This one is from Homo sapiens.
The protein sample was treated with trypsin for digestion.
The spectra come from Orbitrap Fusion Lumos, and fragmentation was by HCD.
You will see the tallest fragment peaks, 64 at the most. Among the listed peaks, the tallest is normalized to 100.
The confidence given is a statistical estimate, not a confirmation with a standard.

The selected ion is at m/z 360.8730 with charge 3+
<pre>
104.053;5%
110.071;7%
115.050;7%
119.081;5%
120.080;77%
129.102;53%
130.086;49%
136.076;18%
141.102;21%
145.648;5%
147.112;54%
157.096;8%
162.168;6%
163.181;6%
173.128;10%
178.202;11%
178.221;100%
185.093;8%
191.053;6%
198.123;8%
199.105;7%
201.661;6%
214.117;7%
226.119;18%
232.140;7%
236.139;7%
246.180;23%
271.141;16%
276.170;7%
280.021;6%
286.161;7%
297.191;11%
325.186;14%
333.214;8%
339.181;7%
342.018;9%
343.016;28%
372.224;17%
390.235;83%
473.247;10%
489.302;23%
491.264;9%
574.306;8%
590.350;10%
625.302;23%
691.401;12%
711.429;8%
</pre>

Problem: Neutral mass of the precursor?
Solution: Neutral mass = 3 × (m/z − 1.00728) = 1079.597 Da.

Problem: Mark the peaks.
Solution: 390.24 (y4), 120.08 (imm. F), 147.11 (y1), 129.10 (y1-H2O), 130.09 (y1-NH3), 246.18 (y2), 489.30 (y5), 372.22 (y4-H2O), 691.40 (y7), 473.25 (b3-H2O), 590.35 (y6), 491.26 (b3), 574.31 (b4-H2O), 333.21 (y3), 157.10 (int. VG)

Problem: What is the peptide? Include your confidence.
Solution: FK[GG]TTVGSVK
Conf.: 99%

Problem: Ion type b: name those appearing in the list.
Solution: b3.

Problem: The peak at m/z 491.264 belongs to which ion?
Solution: The signal at m/z 491.264 is annotated b3: the first 3 residues (FKT), charge 1+.